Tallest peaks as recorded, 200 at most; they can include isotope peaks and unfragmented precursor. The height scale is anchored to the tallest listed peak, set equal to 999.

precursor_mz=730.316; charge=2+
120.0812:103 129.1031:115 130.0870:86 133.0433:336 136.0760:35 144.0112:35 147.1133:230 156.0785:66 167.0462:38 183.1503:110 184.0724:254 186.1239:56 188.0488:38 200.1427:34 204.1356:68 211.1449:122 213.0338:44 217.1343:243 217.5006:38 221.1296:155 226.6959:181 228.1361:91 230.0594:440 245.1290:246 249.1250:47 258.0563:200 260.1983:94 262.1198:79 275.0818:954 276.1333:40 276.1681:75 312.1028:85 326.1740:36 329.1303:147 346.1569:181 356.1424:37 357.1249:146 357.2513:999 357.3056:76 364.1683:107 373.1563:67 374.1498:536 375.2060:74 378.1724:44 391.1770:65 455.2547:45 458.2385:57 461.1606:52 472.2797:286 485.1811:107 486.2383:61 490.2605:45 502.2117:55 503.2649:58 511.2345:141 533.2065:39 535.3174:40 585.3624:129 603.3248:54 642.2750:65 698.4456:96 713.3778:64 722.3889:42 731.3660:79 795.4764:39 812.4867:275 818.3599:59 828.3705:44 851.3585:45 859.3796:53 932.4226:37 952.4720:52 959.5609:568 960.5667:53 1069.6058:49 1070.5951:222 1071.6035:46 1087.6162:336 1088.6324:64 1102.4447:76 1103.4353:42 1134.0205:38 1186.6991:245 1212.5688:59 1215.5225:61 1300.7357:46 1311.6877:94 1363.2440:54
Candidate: PFIC[Carbamidomethyl]NWMFC[Carbamidomethyl]GK [good]
PTMs: carbamidomethylation on C4 and carbamidomethylation on C9
Elemental formula: C67H94N16O15S3
Backbone bonds with an ion: 8 of 10
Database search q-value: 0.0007
From protein: Transcription factor Sp4 (SP4, Q02446)
Protein's organism: Homo sapiens
Measured neutral mass: 1458.617 Da
Residues the ladder does not order: P1-F2, C4-N5
Peak assignments: 147.11: y1 | 204.14: y2 | 364.17: y3 | 511.23: y4 | 642.28: y5 | 828.37: y6 | 1102.44: y8 | 1215.52: y9 | 245.13: b2 | 818.36: b6 | 129.10: y1-H2O | 130.09: y1-NH3 | 186.12: y2-H2O | 346.16: y3-H2O | 217.13: a2 | 120.08: imm(F) | 133.04: imm(C(cam))

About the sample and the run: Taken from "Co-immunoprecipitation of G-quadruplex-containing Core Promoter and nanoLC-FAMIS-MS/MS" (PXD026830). The specimen is from Homo sapiens. Digestion: trypsin. Acquisition: HCD on Orbitrap Exploris 480.